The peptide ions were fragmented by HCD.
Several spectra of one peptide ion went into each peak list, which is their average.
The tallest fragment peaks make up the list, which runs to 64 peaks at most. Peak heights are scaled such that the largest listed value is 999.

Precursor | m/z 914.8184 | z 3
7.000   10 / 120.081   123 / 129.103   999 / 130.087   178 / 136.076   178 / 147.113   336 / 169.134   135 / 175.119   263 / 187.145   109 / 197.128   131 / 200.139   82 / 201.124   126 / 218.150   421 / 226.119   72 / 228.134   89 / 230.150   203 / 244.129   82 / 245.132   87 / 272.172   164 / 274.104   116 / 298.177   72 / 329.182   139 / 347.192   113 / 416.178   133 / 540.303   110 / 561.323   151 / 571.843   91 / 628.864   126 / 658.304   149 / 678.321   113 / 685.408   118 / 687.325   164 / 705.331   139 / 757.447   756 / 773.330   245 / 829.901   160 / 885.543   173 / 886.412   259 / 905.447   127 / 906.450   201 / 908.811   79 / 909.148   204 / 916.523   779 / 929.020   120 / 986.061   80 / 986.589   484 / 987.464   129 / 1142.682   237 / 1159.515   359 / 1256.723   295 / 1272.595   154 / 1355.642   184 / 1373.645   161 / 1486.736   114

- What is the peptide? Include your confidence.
  KDGDELDITGDLTLNGVTKPVTLEAK (0.99)

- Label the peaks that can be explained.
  {"y1": 147.113, "y2": 218.150, "y3": 347.192, "y5": 561.323, "y7": 757.447, "y8": 885.543, "y9": 986.589, "y11": 1142.682, "y11++": 571.843, "y12": 1256.723, "y12++": 628.864, "y13++": 685.408, "y18++": 929.020, "b2": 244.129, "b4": 416.178, "b6": 658.304, "b7": 773.330, "b8": 886.412, "b9": 987.464, "b11": 1159.515, "b12": 1272.595, "b13": 1373.645, "b13++": 687.325, "b14": 1486.736, "y1-H2O": 129.103, "y1-NH3": 130.087, "y2-H2O": 200.139, "y2-NH3": 201.124, "y3-H2O": 329.182, "b2-H2O": 226.119, "b13-H2O": 1355.642, "b13-H2O++": 678.321, "precursor-H2O+++": 908.811, "precursor-NH3+++": 909.148, "internal PV-CO": 169.134, "internal PV": 197.128, "internal LN": 228.134, "internal TK": 230.150, "internal TGD": 274.104, "internal PVT": 298.177, "internal PVTLE": 540.303}